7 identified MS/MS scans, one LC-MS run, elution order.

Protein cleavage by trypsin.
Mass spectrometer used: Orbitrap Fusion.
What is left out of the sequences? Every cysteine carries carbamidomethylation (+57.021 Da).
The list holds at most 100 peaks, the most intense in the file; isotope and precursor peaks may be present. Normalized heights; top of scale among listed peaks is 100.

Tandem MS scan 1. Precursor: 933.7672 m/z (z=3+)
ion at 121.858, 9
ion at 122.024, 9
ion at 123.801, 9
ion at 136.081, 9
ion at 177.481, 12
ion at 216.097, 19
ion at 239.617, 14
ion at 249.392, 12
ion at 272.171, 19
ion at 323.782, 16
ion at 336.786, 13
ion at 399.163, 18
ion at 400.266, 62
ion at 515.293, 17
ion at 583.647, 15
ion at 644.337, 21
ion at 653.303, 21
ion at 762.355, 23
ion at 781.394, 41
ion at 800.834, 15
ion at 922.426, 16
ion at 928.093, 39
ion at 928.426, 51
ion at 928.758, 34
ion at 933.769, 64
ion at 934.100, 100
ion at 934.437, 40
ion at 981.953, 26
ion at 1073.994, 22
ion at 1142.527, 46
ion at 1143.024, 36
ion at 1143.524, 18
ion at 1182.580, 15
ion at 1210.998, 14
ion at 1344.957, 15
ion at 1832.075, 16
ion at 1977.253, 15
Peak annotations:
- b(2), 216.097
- y(2), 272.171
- b(4)-H2O, 399.163
- y(3), 400.266
- y(4), 515.293
- y(5), 644.337
- b(6), 653.303
- y(6), 781.394
- precursor-NH3^3, 928.093
- precursor-NH3^3 isotope, 928.426
- precursor-NH3^3 2nd isotope, 928.758
- precursor^3, 933.769
- precursor^3 isotope, 934.100
- precursor^3 2nd isotope, 934.437
- y(20)^2, 1073.994
- y(21)^2, 1142.527
- y(21)^2 isotope, 1143.024
- y(21)^2 2nd isotope, 1143.524
- y(10), 1182.580
Possible identities:
* TNNSVHSVSNTSSQSSNSSIHEDKPR [good]
Chemical formula: C110H179N39O47; Intensity explained: 73%; Bonds covered: 9 of 25

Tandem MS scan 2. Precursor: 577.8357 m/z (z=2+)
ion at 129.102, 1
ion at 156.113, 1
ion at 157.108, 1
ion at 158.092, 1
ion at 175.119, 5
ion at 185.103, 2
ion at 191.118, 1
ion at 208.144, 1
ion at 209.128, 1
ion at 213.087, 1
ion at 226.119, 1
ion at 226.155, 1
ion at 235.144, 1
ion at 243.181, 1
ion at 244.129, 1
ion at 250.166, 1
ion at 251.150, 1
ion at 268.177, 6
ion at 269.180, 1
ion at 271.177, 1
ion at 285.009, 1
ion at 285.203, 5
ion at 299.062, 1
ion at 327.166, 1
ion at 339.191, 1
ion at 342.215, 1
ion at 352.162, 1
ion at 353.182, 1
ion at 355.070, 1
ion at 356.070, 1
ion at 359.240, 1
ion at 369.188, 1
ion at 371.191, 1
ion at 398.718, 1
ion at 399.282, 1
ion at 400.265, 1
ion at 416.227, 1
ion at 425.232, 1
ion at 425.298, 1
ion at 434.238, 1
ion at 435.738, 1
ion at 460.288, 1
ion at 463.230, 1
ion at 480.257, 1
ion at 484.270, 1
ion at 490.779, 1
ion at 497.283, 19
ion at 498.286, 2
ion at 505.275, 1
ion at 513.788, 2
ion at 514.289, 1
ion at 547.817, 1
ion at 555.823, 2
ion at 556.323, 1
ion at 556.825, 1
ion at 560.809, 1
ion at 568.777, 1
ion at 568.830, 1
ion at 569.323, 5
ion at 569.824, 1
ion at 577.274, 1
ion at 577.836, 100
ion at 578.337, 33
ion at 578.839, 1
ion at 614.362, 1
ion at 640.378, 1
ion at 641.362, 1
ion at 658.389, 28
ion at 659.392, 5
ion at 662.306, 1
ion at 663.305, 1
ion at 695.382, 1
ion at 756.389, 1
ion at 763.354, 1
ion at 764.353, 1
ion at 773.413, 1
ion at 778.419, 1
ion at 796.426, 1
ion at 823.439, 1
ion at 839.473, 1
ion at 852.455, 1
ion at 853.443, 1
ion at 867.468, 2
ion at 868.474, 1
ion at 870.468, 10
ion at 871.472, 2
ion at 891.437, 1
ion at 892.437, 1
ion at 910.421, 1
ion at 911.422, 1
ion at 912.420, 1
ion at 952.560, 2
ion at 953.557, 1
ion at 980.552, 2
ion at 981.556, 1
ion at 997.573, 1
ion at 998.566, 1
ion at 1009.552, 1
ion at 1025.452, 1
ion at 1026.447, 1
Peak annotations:
- y(1)-H2O, 157.108
- y(1)-NH3, 158.092
- y(1), 175.119
- int(PD), 213.087
- b(2)-NH3, 268.177
- b(2)-NH3 isotope, 269.180
- y(2)-NH3, 271.177
- b(2), 285.203
- b(6)-H2O^2, 339.191
- y(3)-NH3, 342.215
- y(3), 359.240
- int(RPD), 369.188
- int(PTTA), 371.191
- b(7)^2, 398.718
- b(8)-H2O^2, 425.232
- b(8)^2, 434.238
- y(8)^2, 435.738
- y(4), 460.288
- b(4)-NH3, 480.257
- b(9)^2, 490.779
- b(4), 497.283
- b(4) isotope, 498.286
- y(9)-NH3^2, 505.275
- y(9)^2, 513.788
- y(9)^2 isotope, 514.289
- precursor-H2O^2, 568.830
- precursor-NH3^2, 569.323
- precursor-NH3^2 isotope, 569.824
- precursor^2, 577.836
- precursor^2 isotope, 578.337
- precursor^2 2nd isotope, 578.839
- y(6)-H2O, 640.378
- y(6)-NH3, 641.362
- y(6), 658.389
- y(6) isotope, 659.392
- b(6), 695.382
- y(7)-NH3, 756.389
- y(7), 773.413
- b(7)-H2O, 778.419
- b(7), 796.426
- a(8), 839.473
- y(8)-H2O, 852.455
- y(8)-NH3, 853.443
- b(8), 867.468
- b(8) isotope, 868.474
- y(8), 870.468
- y(8) isotope, 871.472
- a(9), 952.560
- a(9) isotope, 953.557
- b(9), 980.552
- b(9) isotope, 981.556
- y(9)-NH3, 1009.552
Possible identities:
* KRPDPTTAIR [firm]
Chemical formula: C49H87N17O15; Intensity explained: 91%; Bonds covered: 8 of 9

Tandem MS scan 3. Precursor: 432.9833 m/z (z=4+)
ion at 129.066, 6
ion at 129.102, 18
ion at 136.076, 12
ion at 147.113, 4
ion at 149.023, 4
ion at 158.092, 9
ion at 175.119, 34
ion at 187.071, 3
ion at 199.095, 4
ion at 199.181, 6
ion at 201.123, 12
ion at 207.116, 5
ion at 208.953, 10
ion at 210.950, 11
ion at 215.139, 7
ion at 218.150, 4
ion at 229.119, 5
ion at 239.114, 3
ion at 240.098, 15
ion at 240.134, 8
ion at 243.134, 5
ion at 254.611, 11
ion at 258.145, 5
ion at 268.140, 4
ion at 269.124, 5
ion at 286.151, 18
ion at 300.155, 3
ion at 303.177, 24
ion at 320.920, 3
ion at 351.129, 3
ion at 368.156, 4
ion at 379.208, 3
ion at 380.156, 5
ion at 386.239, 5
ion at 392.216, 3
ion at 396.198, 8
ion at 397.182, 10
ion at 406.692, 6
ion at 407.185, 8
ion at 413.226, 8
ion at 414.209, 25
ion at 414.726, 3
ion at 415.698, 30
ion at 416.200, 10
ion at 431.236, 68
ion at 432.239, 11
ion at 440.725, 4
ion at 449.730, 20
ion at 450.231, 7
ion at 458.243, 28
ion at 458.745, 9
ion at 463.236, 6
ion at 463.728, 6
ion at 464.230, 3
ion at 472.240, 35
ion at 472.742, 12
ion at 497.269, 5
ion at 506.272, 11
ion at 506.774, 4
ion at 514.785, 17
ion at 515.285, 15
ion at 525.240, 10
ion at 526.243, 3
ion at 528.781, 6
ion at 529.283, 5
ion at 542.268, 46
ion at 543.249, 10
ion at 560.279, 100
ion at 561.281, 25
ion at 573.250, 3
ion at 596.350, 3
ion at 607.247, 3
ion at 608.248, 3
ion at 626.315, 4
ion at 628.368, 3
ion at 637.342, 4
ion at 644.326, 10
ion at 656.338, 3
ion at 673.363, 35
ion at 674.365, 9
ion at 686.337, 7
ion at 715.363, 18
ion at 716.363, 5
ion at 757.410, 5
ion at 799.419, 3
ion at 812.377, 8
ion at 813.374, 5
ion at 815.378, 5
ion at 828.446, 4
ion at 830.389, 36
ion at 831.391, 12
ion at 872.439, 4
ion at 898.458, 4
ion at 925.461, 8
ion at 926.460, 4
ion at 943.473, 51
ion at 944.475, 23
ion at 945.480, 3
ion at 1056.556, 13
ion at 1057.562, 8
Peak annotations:
- y(1)-NH3, 158.092
- y(1), 175.119
- int(AD), 187.071
- int(DL-CO), 201.123
- int(LE-CO), 215.139
- int(DL), 229.119
- b(2)-H2O, 240.134
- int(LE), 243.134
- b(2), 258.145
- y(2)-NH3, 286.151
- int(ADL), 300.155
- y(2), 303.177
- b(3), 386.239
- b(7)-H2O^2, 406.692
- b(7)-NH3^2, 407.185
- y(3)-H2O, 413.226
- y(3)-NH3, 414.209
- b(7)^2, 415.698
- b(7)^2 isotope, 416.200
- y(3), 431.236
- y(3) isotope, 432.239
- b(8)-H2O^2, 463.236
- b(8)-NH3^2, 463.728
- b(8)-NH3^2 isotope, 464.230
- b(8)^2, 472.240
- b(8)^2 isotope, 472.742
- b(4)-H2O, 497.269
- b(9)^2, 528.781
- b(9)^2 isotope, 529.283
- y(4)-H2O, 542.268
- y(4)-NH3, 543.249
- y(4), 560.279
- y(4) isotope, 561.281
- b(5)-H2O, 626.315
- b(5), 644.326
- y(5)-NH3, 656.338
- y(5), 673.363
- y(5) isotope, 674.365
- b(6), 715.363
- b(6) isotope, 716.363
- b(7)-H2O, 812.377
- b(7)-H2O isotope, 813.374
- b(7), 830.389
- b(7) isotope, 831.391
- b(8)-H2O, 925.461
- b(8)-H2O isotope, 926.460
- b(8), 943.473
- b(8) isotope, 944.475
- b(8) 2nd isotope, 945.480
- b(9), 1056.556
- b(9) isotope, 1057.562
Possible identities:
* KEKEEADLLLEQQR [firm]
Chemical formula: C73H125N21O27; Intensity explained: 70%; Bonds covered: 11 of 13

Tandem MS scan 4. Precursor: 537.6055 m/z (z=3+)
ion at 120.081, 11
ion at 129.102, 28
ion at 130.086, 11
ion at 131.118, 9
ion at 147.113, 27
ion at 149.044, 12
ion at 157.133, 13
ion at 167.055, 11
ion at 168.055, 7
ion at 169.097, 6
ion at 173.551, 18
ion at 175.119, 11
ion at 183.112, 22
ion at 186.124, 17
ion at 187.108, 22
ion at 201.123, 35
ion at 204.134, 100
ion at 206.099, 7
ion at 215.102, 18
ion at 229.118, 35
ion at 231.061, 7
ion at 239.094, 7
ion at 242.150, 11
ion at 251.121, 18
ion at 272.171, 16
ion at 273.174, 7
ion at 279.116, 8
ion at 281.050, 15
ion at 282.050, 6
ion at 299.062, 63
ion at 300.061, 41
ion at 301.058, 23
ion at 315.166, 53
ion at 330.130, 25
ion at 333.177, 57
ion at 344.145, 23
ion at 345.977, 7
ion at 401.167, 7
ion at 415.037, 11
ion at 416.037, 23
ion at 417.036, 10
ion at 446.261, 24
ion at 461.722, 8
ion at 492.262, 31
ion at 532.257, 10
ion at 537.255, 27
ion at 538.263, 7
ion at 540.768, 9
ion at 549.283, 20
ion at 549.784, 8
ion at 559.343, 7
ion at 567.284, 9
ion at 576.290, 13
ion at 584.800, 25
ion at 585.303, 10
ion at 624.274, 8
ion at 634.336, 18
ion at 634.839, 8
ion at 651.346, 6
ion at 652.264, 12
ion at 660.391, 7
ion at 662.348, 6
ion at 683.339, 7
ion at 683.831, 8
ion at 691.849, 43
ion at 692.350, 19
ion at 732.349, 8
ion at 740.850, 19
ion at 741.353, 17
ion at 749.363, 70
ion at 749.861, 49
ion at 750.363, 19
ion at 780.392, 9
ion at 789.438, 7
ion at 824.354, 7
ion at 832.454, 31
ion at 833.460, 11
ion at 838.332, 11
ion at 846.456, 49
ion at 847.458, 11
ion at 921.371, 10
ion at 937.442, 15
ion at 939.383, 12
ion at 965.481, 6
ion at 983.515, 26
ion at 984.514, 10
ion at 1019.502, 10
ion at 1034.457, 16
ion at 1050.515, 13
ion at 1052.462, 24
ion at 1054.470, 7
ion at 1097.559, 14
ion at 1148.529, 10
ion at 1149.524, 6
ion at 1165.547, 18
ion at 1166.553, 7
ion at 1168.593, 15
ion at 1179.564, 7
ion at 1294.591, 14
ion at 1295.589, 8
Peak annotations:
- y(1)-H2O, 129.102
- y(1)-NH3, 130.086
- y(1), 147.113
- y(2)-H2O, 186.124
- y(2)-NH3, 187.108
- a(2), 201.123
- y(2), 204.134
- int(DV), 215.102
- b(2), 229.118
- int(DD), 231.061
- y(3)-H2O, 315.166
- int(DDV), 330.130
- y(3), 333.177
- b(3), 344.145
- int(DDVA), 401.167
- y(4), 446.261
- y(9)^2, 492.262
- y(10)-NH3^2, 540.768
- y(10)^2, 549.283
- y(10)^2 isotope, 549.784
- y(5), 559.343
- y(11)-NH3^2, 576.290
- y(11)^2, 584.800
- y(11)^2 isotope, 585.303
- y(12)^2, 634.336
- y(12)^2 isotope, 634.839
- y(6), 660.391
- y(13)-NH3^2, 683.339
- y(13)^2, 691.849
- y(13)^2 isotope, 692.350
- y(14)-NH3^2, 740.850
- y(14)-NH3^2 isotope, 741.353
- y(14)^2, 749.363
- y(14)^2 isotope, 749.861
- y(14)^2 2nd isotope, 750.363
- y(7), 789.438
- y(8), 846.456
- y(8) isotope, 847.458
- y(9), 983.515
- y(9) isotope, 984.514
- b(10)-H2O, 1034.457
- b(10), 1052.462
- y(10), 1097.559
- b(11)-NH3, 1148.529
- b(11)-NH3 isotope, 1149.524
- b(11), 1165.547
- b(11) isotope, 1166.553
- y(11), 1168.593
Possible identities:
* IDDVANHGETLIEGK [firm]
Chemical formula: C68H111N19O26; Intensity explained: 62%; Bonds covered: 14 of 14

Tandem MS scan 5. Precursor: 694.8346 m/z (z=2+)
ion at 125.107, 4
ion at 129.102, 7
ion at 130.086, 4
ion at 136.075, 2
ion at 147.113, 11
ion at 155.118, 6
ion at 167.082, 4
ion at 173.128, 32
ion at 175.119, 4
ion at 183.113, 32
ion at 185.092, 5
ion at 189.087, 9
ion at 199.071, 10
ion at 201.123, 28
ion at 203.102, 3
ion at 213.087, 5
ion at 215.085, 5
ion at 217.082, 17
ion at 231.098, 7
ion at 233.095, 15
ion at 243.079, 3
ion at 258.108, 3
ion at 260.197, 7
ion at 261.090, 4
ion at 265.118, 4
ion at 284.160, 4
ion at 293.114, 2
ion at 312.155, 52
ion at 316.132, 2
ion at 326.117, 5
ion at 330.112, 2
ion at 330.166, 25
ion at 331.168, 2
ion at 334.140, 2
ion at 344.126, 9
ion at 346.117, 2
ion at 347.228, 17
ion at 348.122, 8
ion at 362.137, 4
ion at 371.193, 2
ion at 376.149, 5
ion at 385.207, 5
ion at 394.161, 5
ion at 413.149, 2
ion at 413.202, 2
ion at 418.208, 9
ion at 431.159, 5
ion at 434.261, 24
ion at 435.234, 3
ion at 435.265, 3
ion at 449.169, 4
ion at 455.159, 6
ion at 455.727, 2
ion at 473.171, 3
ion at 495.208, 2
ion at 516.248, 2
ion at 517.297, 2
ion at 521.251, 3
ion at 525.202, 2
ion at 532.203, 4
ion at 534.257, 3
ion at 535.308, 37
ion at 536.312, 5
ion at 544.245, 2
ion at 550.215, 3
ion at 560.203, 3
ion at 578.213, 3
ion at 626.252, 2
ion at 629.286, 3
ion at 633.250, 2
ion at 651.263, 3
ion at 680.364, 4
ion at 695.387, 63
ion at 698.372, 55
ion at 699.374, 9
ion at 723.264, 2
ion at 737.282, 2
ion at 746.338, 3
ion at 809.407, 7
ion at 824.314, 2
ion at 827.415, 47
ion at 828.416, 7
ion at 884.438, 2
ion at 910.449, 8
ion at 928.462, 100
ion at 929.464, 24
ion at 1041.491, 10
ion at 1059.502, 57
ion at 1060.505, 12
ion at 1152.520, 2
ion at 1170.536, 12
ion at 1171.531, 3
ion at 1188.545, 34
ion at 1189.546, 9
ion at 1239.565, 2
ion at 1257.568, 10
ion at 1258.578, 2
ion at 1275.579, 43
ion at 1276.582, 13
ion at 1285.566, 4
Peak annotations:
- y(1)-H2O, 129.102
- y(1)-NH3, 130.086
- imm Y, 136.075
- y(1), 147.113
- a(2), 173.128
- b(2)-H2O, 183.113
- int(TS), 189.087
- int(SE-H2O), 199.071
- b(2), 201.123
- int(TE-CO), 203.102
- int(TE-H2O), 213.087
- int(MT-H2O), 215.085
- int(SE), 217.082
- int(TE), 231.098
- int(MT), 233.095
- int(EM-H2O), 243.079
- y(2), 260.197
- int(EM), 261.090
- int(YT), 265.118
- int(EY), 293.114
- b(3)-H2O, 312.155
- int(SEM-H2O), 330.112
- b(3), 330.166
- b(3) isotope, 331.168
- int(EMT-H2O), 344.126
- y(3), 347.228
- int(SEM), 348.122
- int(EMT), 362.137
- int(TEY-H2O), 376.149
- int(TEY), 394.161
- y(4), 434.261
- y(4) isotope, 435.265
- int(SEMT), 449.169
- y(8)-H2O^2, 455.727
- int(TEYT), 495.208
- y(5)-H2O, 517.297
- y(9)-H2O^2, 521.251
- int(MTEY), 525.202
- y(5), 535.308
- y(5) isotope, 536.312
- b(5)-H2O, 544.245
- y(11)-H2O^2, 629.286
- y(6)-H2O, 680.364
- y(6), 698.372
- y(6) isotope, 699.374
- y(7)-H2O, 809.407
- y(7), 827.415
- y(7) isotope, 828.416
- y(8)-H2O, 910.449
- y(8), 928.462
- y(8) isotope, 929.464
- y(9)-H2O, 1041.491
- y(9), 1059.502
- y(9) isotope, 1060.505
- y(10)-H2O, 1170.536
- y(10)-H2O isotope, 1171.531
- y(10), 1188.545
- y(10) isotope, 1189.546
- y(11)-H2O, 1257.568
- y(11)-H2O isotope, 1258.578
- y(11), 1275.579
- y(11) isotope, 1276.582
Possible identities:
* LSEMTEYTSSLK [firm]
Chemical formula: C59H97N13O23S; Intensity explained: 83%; Bonds covered: 11 of 11

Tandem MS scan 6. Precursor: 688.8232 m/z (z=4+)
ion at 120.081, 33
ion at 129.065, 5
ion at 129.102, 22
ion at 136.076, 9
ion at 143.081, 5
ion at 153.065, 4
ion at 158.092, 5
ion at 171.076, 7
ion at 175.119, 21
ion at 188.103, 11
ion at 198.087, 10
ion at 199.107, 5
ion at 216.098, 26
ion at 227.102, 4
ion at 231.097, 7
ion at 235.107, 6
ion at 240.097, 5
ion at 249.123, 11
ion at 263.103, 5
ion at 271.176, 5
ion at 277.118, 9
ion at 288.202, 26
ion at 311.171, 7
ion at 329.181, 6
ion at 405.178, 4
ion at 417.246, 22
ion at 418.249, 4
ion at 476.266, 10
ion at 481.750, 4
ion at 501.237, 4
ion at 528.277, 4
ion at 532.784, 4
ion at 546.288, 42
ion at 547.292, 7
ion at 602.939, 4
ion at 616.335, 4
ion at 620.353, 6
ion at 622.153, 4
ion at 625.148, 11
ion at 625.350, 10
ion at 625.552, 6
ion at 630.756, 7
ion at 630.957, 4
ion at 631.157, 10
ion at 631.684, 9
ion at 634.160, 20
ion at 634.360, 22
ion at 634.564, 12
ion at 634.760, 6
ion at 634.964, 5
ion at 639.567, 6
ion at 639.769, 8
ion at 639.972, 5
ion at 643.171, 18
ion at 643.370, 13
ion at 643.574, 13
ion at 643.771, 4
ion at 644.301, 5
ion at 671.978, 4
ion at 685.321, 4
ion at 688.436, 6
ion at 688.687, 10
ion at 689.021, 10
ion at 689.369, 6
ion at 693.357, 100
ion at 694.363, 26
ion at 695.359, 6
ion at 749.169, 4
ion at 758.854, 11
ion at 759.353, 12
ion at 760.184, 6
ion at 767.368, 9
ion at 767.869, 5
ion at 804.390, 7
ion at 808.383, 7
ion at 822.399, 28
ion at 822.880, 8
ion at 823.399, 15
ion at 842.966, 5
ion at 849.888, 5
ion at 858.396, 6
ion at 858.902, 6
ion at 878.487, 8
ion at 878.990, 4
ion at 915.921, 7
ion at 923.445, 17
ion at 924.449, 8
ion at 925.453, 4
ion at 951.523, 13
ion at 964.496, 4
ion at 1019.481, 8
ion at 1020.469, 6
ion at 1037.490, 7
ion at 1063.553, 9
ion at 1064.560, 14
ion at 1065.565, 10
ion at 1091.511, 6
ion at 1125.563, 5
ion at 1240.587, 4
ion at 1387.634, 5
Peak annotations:
- imm F, 120.081
- imm Y, 136.076
- y(1)-NH3, 158.092
- y(1), 175.119
- a(2), 188.103
- b(2)-H2O, 198.087
- b(2), 216.098
- int(TE), 231.097
- int(FD-CO), 235.107
- int(FE-CO), 249.123
- int(FD), 263.103
- y(2)-NH3, 271.176
- int(FE), 277.118
- y(2), 288.202
- b(3)-H2O, 311.171
- b(3), 329.181
- int(FEQ), 405.178
- y(3), 417.246
- y(3) isotope, 418.249
- b(8)^2, 481.750
- y(4)-H2O, 528.277
- y(4), 546.288
- y(4) isotope, 547.292
- b(16)^3, 644.301
- b(11)-H2O^2, 685.321
- y(5), 693.357
- y(5) isotope, 694.363
- b(12)^2, 758.854
- b(12)^2 isotope, 759.353
- y(6)-H2O, 804.390
- y(6), 822.399
- b(13)^2, 822.880
- y(6) isotope, 823.399
- b(14)-NH3^2, 849.888
- b(14)^2, 858.396
- b(14)^2 isotope, 858.902
- y(7), 923.445
- y(7) isotope, 924.449
- y(7) 2nd isotope, 925.453
- y(8)-H2O, 1019.481
- y(8)-NH3, 1020.469
- y(8), 1037.490
- y(9)-NH3, 1091.511
- b(9), 1125.563
- b(10), 1240.587
Possible identities:
* NTLKFDKDYDFEQANTEFEELR [firm]
Chemical formula: C122H178N30O43; Intensity explained: 57%; Bonds covered: 15 of 21

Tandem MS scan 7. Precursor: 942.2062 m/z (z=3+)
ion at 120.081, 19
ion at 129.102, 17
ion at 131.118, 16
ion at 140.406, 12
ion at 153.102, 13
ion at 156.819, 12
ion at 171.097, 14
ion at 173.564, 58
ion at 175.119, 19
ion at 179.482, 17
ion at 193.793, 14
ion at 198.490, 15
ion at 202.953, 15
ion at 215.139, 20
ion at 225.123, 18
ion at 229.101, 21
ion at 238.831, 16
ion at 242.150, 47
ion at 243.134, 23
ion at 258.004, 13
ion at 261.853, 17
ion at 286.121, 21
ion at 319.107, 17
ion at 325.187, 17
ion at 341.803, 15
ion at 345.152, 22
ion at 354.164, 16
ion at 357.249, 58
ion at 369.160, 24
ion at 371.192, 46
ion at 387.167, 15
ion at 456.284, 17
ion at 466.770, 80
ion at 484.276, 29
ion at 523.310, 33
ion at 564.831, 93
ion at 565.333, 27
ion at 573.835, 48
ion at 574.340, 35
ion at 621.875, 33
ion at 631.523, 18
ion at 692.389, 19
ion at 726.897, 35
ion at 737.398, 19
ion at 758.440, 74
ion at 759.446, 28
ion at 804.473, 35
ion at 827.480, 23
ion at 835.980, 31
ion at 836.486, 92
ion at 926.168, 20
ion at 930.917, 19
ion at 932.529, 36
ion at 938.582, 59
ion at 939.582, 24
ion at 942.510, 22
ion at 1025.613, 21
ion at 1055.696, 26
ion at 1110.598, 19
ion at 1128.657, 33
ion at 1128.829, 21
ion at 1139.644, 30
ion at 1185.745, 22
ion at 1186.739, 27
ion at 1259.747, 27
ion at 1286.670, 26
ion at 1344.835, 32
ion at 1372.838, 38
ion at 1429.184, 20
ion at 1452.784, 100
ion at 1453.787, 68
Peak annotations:
- y(1), 175.119
- int(LQIT), 456.284
- b(9)^2, 466.770
- b(10)^2, 523.310
- b(11)-H2O^2, 564.831
- b(11)-H2O^2 isotope, 565.333
- b(11)^2, 573.835
- b(11)^2 isotope, 574.340
- y(13)^2, 726.897
- b(8), 804.473
- b(9), 932.529
- y(8), 938.582
- y(8) isotope, 939.582
- y(9), 1025.613
- b(11)-H2O, 1128.657
- y(10), 1139.644
- b(12), 1259.747
- a(13), 1344.835
- b(13), 1372.838
- y(13), 1452.784
- y(13) isotope, 1453.787
Possible identities:
* ATRPPPALQITIIPTDNSPQALLLQR [good]
Chemical formula: C126H214N36O37; Intensity explained: 42%; Bonds covered: 10 of 25